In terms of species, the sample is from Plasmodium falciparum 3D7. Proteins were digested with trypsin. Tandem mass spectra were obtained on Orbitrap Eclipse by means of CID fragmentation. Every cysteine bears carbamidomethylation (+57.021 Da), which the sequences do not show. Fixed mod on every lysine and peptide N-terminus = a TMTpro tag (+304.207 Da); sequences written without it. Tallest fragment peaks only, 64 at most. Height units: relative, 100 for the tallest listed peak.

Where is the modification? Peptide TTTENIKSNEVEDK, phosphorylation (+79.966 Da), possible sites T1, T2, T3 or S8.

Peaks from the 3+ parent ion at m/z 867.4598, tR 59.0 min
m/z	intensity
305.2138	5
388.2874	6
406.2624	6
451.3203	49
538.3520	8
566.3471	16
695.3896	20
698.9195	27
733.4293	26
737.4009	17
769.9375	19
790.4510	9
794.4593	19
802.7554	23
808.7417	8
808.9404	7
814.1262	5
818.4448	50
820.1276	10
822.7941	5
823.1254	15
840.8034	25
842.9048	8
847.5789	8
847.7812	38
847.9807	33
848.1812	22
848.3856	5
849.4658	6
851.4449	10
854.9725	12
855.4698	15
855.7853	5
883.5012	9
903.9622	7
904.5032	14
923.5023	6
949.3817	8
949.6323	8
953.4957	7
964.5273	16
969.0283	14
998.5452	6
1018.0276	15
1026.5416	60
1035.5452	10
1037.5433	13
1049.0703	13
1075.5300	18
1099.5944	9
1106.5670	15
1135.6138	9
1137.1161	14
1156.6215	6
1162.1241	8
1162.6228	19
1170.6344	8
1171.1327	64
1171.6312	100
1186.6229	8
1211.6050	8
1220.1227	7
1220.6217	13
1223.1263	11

The modification sits at S8, so the peptide is TTTENIKS(+79.97)NEVEDK. b(7)^2 at 698.9195, b(4) at 737.4009 and b(6) at 964.5273 will fit S8 but will not fit T3. Take b(7)^2 at 698.9195, b(4) at 737.4009 and b(6) at 964.5273: this evidence fits S8 and not T2. It is S8, and not T1, that fits b(7)^2 at 698.9195, b(4) at 737.4009 and b(6) at 964.5273.

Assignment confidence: 0.99
Annotation:
305.21,tag ion
406.26,b(1)
451.32,y(1)
566.35,y(2)
695.39,y(3)
698.92,b(7)^2
733.43,b(8)-H3PO4^2
737.40,b(4)
769.94,y(8)-H3PO4^2
790.45,b(9)-H3PO4^2
794.46,y(4)
851.44,b(5)
854.97,b(10)-H3PO4^2
855.47,b(10)-H3PO4^2 iso1
883.50,y(10)-H3PO4^2
903.96,b(10)^2
904.50,b(11)-H3PO4^2
923.50,y(5)
953.50,b(11)^2
964.53,b(6)
969.03,b(12)-H3PO4^2
998.55,y(12)-H3PO4^2
1026.54,b(13)-H3PO4^2
1037.54,y(6)
1049.07,y(13)-H3PO4^2
1075.53,b(13)^2
1106.57,y(7)-H3PO4